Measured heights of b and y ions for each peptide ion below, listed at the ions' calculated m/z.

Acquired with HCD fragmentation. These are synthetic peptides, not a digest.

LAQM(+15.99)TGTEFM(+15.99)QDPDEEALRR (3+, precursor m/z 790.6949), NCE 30
175.12	82	y1
185.13	242	b2
258.17	26	y4^2+
313.19	290	b3
322.70	26	y5^2+
331.22	7	y2
387.22	179	y6^2+
444.73	12	y7^2+
460.22	90	b4
493.26	999	y8^2+
515.34	35	y4
550.77	69	y9^2+
561.27	26	b5
614.80	79	y10^2+
618.29	8	b6
644.38	27	y5
688.32	115	y11^2+
719.34	10	b7
761.85	201	y12^2+
773.43	108	y6
826.37	165	y13^2+
876.90	124	y14^2+
905.41	376	y15^2+
955.93	429	y16^2+
985.51	363	y8
1029.45	276	y17^2+
1093.48	59	y18^2+
1129.00	59	y19^2+
1385.57	8	b12

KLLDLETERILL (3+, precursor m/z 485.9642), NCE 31
132.10	432	y1
242.19	80	b2
245.19	139	y2
355.27	141	b3
470.30	476	b4
514.37	153	y4
549.81	900	b9^2+
583.38	427	b5
606.35	310	b10^2+
643.41	346	y5
662.90	104	b11^2+
712.42	116	b6
744.46	999	y6
873.50	126	y7
942.51	94	b8

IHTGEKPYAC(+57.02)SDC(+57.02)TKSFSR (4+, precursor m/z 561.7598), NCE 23
251.15	227	b2
352.20	29	b3
443.22	49	y7^2+
463.74	13	b8^2+
496.25	37	y4
526.89	94	y13^3+
538.26	15	b5
544.25	12	y9^2+
569.59	12	y14^3+
612.61	8	y15^3+
624.26	24	y10^2+
631.61	80	y16^3+
659.78	39	y11^2+
665.30	999	y17^3+
666.36	19	b6
680.30	29	b12^2+
710.98	26	y18^3+
741.31	22	y12^2+
789.84	57	y13^2+

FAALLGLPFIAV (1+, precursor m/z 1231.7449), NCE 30
189.12	35	y2
219.11	106	b2
290.15	364	b3
302.21	122	y3
403.23	266	b4
516.32	124	b5
546.33	839	y5
573.34	999	b6
659.41	68	y6
686.42	255	b7
783.48	72	b8
930.54	133	b9
1043.63	44	b10

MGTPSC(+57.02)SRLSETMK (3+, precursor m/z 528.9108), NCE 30
147.11	140	y1
189.07	149	b2
278.15	35	y2
290.12	99	b3
298.14	10	y5^2+
379.20	50	y3
476.25	9	y8^2+
556.27	25	y9^2+
595.28	23	y5
599.78	134	y10^2+
648.31	999	y11^2+
698.83	123	y12^2+
727.34	469	y13^2+
1111.52	11	y9
1198.56	26	y10
1295.61	10	y11